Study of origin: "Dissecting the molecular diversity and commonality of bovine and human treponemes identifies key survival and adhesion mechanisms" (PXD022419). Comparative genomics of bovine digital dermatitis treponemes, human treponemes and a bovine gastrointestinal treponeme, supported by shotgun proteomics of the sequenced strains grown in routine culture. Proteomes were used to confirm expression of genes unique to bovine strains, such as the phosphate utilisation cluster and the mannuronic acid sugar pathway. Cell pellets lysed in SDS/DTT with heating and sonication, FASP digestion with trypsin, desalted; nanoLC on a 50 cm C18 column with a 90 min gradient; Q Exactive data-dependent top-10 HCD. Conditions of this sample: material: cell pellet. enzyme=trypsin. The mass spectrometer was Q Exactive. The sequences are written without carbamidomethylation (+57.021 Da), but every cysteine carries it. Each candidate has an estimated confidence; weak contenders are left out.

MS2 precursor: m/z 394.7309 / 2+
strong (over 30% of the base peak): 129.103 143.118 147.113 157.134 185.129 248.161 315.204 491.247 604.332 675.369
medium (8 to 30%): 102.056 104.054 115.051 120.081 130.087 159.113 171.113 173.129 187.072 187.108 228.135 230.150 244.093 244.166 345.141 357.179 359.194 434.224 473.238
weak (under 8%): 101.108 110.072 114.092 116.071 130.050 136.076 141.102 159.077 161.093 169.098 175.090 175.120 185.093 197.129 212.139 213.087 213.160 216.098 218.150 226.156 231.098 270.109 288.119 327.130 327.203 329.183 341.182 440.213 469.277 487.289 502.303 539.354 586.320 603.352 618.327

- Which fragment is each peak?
  147.113: y(1) +K, 248.161: y(2) +T, 434.224: y(4) +GE, 491.247: y(5) +G, 604.332: y(6) +L, 675.369: y(7) +A, 185.129: b(2) +LA, 129.103: y(1)-H2O, 130.087: y(1)-NH3, 230.150: y(2)-H2O, 359.194: y(3)-H2O, 473.238: y(5)-H2O, 586.320: y(6)-H2O, 329.183: y(7)-H2O^2, 157.134: a(2), 115.051: internal-GG, 143.118: internal-LG-CO, 159.077: internal-GE-CO, 171.113: internal-LG, 187.072: internal-GE, 213.087: internal-ET-H2O, 228.135: internal-LGG, 231.098: internal-ET, 244.093: internal-GGE, 270.109: internal-GET-H2O, 288.119: internal-GET, 345.141: internal-GGET, 357.179: internal-LGGE, 101.108: immonium K, 102.056: immonium E

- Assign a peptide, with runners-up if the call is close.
  1. LALGGETK	99%

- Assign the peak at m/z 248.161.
  m/z 248.161 represents y(2), namely the last 2 residues (TK), charge 1+.

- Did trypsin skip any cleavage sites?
  None.

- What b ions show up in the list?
  b2.